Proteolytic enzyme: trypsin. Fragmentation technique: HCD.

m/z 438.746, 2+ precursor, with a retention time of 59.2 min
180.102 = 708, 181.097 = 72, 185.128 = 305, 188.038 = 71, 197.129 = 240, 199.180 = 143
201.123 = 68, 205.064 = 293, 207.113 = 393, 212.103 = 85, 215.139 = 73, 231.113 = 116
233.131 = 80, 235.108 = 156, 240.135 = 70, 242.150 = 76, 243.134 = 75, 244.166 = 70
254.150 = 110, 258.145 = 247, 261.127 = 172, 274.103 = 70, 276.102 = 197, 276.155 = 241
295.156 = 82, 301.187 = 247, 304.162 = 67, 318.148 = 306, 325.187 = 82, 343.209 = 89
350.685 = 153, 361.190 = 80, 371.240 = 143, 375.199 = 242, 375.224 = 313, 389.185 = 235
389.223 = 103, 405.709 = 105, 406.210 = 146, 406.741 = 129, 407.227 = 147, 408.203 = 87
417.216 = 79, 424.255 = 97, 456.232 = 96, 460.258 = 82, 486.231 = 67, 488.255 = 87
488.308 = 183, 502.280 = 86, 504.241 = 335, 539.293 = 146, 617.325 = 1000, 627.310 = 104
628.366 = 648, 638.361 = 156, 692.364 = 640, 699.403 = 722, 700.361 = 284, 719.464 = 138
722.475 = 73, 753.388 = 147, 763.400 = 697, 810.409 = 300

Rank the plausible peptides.
LAGM[+15.9949]LVEK
Reliability: very high
Alternatives: none

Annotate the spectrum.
[(699.403, "y_7-CH4SO"), (763.400, "y_7"), (628.366, "y_6-CH4SO"), (692.364, "y_6"), (375.224, "y_3"), (318.148, "GM[+15.9949]L internal"), (185.128, "b_2"), (258.145, "y_2-H2O"), (276.155, "y_2"), (389.185, "b_4"), (276.102, "AGM[+15.9949] internal"), (488.308, "y_4"), (325.187, "b_4-CH4SO"), (361.190, "a_4"), (417.216, "GM[+15.9949]LV internal"), (242.150, "b_3")]